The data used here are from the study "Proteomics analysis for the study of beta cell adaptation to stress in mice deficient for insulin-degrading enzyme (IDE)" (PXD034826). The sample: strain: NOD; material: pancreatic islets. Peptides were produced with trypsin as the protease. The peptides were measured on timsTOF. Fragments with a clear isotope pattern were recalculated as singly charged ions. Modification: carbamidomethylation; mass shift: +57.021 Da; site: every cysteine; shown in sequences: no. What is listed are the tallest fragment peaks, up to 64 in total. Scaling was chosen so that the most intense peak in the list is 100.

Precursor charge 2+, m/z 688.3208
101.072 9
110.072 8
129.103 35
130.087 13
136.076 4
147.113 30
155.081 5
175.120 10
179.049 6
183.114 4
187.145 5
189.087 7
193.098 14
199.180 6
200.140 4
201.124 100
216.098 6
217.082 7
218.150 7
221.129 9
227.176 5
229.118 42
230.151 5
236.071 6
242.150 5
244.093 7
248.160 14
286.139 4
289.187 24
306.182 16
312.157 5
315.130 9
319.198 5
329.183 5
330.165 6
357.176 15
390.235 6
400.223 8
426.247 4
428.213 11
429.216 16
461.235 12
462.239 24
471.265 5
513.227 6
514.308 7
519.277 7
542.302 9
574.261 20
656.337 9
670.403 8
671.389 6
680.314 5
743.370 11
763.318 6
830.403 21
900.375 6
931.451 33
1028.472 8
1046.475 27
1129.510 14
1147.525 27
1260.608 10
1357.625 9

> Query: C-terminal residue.
That is lysine (K).

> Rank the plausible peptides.
DLTDTSSHEAATK
Confidence in the match: 99%
Could also be: -

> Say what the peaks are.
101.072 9 ?
110.072 8 immonium H
129.103 35 y1-H2O
130.087 13 y1-NH3
136.076 4 ?
147.113 30 y1
155.081 5 ?
175.120 10 ?
179.049 6 ?
183.114 4 ?
187.145 5 ?
189.087 7 int(TS)
193.098 14 ?
199.180 6 ?
200.140 4 ?
201.124 100 a2
216.098 6 ?
217.082 7 int(TD)
218.150 7 ?
221.129 9 ?
227.176 5 ?
229.118 42 b2
230.151 5 y2-H2O
236.071 6 ?
242.150 5 ?
244.093 7 ?
248.160 14 y2
286.139 4 ?
289.187 24 ?
306.182 16 ?
312.157 5 b3-H2O
315.130 9 ?
319.198 5 y3
329.183 5 ?
330.165 6 b3
357.176 15 ?
390.235 6 y4
400.223 8 ?
426.247 4 ?
428.213 11 ?
429.216 16 ?
461.235 12 ?
462.239 24 ?
471.265 5 ?
513.227 6 ?
514.308 7 ?
519.277 7 y5
542.302 9 ?
574.261 20 y11(2+)
656.337 9 y6
670.403 8 ?
671.389 6 ?
680.314 5 ?
743.370 11 y7
763.318 6 ?
830.403 21 y8
900.375 6 ?
931.451 33 y9
1028.472 8 y10-H2O
1046.475 27 y10
1129.510 14 y11-H2O
1147.525 27 y11
1260.608 10 y12
1357.625 9 ?